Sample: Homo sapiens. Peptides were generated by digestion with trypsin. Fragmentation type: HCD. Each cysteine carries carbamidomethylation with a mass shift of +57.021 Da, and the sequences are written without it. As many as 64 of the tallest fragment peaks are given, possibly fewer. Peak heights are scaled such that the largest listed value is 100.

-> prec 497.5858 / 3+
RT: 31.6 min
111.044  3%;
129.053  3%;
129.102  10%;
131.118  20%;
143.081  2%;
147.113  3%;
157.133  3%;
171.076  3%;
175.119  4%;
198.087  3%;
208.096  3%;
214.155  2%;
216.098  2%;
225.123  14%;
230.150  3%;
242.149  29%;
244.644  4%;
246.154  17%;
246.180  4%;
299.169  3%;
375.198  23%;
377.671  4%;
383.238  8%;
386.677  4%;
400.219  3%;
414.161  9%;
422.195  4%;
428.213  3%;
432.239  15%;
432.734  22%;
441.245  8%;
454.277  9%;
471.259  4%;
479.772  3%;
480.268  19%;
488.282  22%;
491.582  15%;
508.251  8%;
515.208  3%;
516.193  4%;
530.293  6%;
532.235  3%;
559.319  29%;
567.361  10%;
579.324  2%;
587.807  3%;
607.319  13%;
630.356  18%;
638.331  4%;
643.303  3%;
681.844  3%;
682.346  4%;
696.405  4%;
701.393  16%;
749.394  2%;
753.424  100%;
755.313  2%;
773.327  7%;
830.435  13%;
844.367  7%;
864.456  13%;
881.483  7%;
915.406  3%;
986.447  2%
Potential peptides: {"QSTDTKEAAAIEAR": "almost certain, 99%"}
Modifications: none
Theoretical neutral mass: 1489.7372 Da
Mass error: -1.1 ppm
Cleavages seen: 13 of 13
Protein match: RIB43A-like with coiled-coils protein 1 (RIBC1, Q8N443)
Organism: Homo sapiens
Observed mass: 1489.736 Da
Residues the ladder does not order: none
Ion assignments: 175.119 -> y1, 198.087 -> b2-H2O, 216.098 -> b2, 244.644 -> y4^2, 246.154 -> y2, 375.198 -> y3, 386.677 -> b7-H2O^2, 400.219 -> int KEAA, 414.161 -> b4-H2O, 422.195 -> b8-H2O^2, 471.259 -> y4-NH3, 479.772 -> y9^2, 488.282 -> y4, 491.582 -> precursor-H2O^3, 515.208 -> b5-H2O, 516.193 -> b5-NH3, 530.293 -> y10^2, 559.319 -> y5, 587.807 -> y11^2, 630.356 -> y6, 638.331 -> y12^2, 643.303 -> b6-H2O, 681.844 -> y13^2, 682.346 -> y13^2+i, 701.393 -> y7, 773.327 -> b7-NH3, 830.435 -> y8, 844.367 -> b8-NH3, 915.406 -> b9-NH3, 986.447 -> b10-NH3